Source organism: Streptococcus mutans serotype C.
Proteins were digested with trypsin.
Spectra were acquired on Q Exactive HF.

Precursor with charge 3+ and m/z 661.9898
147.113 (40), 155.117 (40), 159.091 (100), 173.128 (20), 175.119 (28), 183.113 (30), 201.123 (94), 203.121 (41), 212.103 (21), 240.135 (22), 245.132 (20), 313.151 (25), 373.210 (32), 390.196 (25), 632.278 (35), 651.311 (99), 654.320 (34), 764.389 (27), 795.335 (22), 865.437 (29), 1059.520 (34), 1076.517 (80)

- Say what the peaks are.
  147.113,y1
203.121,a2
212.103,int. PN
313.151,int. PNT
390.196,y3
632.278,b6
651.311,y5
764.389,y6
795.335,b7
865.437,y7
1059.520,y9-NH3
1076.517,y9

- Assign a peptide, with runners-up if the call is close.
  VMGSQEYIPNTINFDQK
Est. probability: 99%

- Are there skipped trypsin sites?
  Missed cleavages: none.

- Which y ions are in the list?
  y1, y3, y5, y6, y7 and y9.

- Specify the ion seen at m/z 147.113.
  m/z 147.113 is due to y1, that is, the last residue (K), charge 1+.

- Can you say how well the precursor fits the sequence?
  The deviation from the calculated m/z of 661.9875 is +3.4 ppm.